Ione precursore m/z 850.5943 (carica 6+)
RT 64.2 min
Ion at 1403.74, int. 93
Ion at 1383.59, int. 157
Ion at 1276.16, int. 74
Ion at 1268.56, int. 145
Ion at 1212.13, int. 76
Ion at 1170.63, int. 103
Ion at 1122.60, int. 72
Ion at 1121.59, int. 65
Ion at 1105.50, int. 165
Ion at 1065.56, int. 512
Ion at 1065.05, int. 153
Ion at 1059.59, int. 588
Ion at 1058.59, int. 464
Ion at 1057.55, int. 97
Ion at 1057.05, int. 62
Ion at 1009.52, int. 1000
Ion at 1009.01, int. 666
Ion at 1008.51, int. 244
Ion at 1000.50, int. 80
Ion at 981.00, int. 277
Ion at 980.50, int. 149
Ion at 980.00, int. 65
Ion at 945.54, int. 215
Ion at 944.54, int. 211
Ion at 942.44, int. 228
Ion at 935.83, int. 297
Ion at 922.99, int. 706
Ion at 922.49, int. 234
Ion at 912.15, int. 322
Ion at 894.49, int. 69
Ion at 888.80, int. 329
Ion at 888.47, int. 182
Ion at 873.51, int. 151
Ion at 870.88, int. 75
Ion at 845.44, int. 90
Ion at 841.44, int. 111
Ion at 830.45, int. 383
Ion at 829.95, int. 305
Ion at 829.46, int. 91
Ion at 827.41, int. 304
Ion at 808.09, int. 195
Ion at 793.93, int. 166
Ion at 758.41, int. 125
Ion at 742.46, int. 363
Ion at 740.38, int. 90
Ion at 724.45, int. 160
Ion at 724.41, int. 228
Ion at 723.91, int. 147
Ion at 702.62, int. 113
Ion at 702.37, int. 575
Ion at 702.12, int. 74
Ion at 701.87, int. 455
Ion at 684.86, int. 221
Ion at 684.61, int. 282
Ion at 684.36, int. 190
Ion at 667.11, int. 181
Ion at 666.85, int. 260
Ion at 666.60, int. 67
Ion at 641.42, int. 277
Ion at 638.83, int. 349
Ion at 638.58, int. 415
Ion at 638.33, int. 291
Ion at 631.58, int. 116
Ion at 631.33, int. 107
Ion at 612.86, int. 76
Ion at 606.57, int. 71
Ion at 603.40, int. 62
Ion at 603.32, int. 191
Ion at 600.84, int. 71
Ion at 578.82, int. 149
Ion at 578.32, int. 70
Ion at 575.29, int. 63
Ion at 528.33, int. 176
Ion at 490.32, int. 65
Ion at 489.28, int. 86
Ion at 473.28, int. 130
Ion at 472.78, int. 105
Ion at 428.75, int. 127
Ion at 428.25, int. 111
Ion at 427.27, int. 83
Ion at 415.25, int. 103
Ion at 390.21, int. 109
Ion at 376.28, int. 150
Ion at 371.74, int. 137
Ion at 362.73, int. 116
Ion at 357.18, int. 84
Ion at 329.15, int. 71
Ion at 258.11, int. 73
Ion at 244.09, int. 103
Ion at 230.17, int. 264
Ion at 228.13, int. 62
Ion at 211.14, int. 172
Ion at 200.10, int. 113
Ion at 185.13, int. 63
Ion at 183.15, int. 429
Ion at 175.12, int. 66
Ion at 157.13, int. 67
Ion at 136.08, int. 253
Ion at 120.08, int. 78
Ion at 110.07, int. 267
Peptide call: [+229.1629]-K[+229.1629]HEAFESDLAAHQDRVEQIAAIAQELNELDYYDSHNVNTR
Confidence in the match: 0.99
Explained intensity: 28%
Backbone bonds with an ion: 19 of 39
From protein: Alpha-actinin-4 (Actn4, P57780)
Residues: 456-495
Protein's organism: Mus musculus
Residues the ladder does not order: K1-E3, A4-E6, S7-D8, A11-E17, Q18-I19, I22-L29, N38-T39
Peak identities: imm(H) at 110.07, imm(F) at 120.08, imm(Y) at 136.08, y1 at 175.12, whole tag at 230.17, internal AQE at 329.15, internal VEQ at 357.18, y3 at 390.21, b3++ at 427.27, y4 at 489.28, b6++ at 600.84, y5 at 603.32, b8++ at 701.87, b8++ M+1 at 702.37, y6 at 740.38, b9++ at 758.41, b10++ at 793.93, b17+++ at 808.09, y7 at 827.41, b19+++ at 888.47, b19+++ M+1 at 888.80, b20+++ at 912.15, b21+++ at 935.83, y8 at 942.44, y9 at 1105.50, y10 at 1268.56, y11 at 1383.59
Likely also present: [+229.1629]-GQILTMANPIIGNGGAPDTTARDELGLNK[+229.1629], charge 4, m/z 849.71; its peaks: y1 at 376.28, b2 at 415.25, y2 at 490.32, b3 at 528.33, y3 at 603.40, b4 at 641.42, b5 at 742.46, b6 at 873.51, b7 at 944.54, b8 at 1058.59

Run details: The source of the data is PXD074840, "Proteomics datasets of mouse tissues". Source organism: Mus musculus. Sample conditions: strain: C57BL/6N; sex: male and female mixed in TMT set. The proteins were cleaved with trypsin. Tandem mass spectra were obtained on Orbitrap Exploris 240 by means of HCD fragmentation.